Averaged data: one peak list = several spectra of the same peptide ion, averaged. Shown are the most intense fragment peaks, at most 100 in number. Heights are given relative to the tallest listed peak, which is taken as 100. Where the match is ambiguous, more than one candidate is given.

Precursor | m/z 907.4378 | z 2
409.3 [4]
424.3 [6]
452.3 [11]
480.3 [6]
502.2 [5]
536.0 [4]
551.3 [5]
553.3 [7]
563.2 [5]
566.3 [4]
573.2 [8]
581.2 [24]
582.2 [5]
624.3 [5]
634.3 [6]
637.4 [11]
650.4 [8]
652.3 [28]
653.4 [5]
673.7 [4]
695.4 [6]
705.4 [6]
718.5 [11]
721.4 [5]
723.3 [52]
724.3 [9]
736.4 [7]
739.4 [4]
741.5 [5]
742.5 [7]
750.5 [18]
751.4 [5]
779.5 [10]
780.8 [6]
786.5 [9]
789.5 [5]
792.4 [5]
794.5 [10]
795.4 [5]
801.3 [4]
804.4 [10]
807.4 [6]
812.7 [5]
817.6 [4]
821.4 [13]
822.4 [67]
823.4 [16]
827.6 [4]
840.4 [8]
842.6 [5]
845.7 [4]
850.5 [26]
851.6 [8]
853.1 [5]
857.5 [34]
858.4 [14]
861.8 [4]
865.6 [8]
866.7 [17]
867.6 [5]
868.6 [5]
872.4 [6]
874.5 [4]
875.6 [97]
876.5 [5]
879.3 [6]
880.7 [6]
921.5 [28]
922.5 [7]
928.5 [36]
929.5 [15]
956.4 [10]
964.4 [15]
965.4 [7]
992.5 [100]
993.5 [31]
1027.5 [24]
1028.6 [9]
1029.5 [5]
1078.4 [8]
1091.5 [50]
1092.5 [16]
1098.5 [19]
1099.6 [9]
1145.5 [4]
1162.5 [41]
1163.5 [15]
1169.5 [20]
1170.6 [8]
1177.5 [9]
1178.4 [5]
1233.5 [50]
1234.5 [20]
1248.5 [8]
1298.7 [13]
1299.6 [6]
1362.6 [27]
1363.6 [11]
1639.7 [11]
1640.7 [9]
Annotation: 424.3 -> a5 | 452.3 -> b5 | 553.3 -> a6 | 563.2 -> b6-H2O | 566.3 -> y4 | 581.2 -> b6 | 582.2 -> b6 13C | 624.3 -> a7 | 634.3 -> b7-H2O | 637.4 -> y5 | 652.3 -> b7 | 653.4 -> b7 13C | 695.4 -> a8 | 705.4 -> b8-H2O | 718.5 -> y6-H2O | 723.3 -> b8 | 724.3 -> b8 13C | 736.4 -> y6 | 750.5 -> y14++ | 804.4 -> b9-H2O | 821.4 -> y16++ | 822.4 -> b9 | 823.4 -> b9 13C | 850.5 -> y7 | 851.6 -> y7 13C | 921.5 -> y8 | 922.5 -> y8 13C | 964.4 -> b11 | 965.4 -> b11 13C | 992.5 -> y9 | 993.5 -> y9 13C | 1078.4 -> b12 | 1091.5 -> y10 | 1092.5 -> y10 13C | 1145.5 -> y11-NH3 | 1162.5 -> y11 | 1163.5 -> y11 13C | 1177.5 -> b13 | 1178.4 -> b13 13C | 1233.5 -> y12 | 1234.5 -> y12 13C | 1248.5 -> b14 | 1362.6 -> y13 | 1363.6 -> y13 13C | 1639.7 -> b17 | 1640.7 -> b17 13C
Candidate: GDAAHEAAVAANVAM(ox)LMR
Assignment confidence: fair, 65%
Competing matches: GDAAHEAAVAANVAMLM(ox)R, speculative, 35%
Protein match: Bifunctional protein TrpGD (trpGD, P00904)
Residues: 480-497
Protein's organism: Escherichia coli

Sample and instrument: Taxonomy: Escherichia coli. Tandem mass spectra were obtained by CID. The fragment scans are low resolution (about ±0.5 m/z).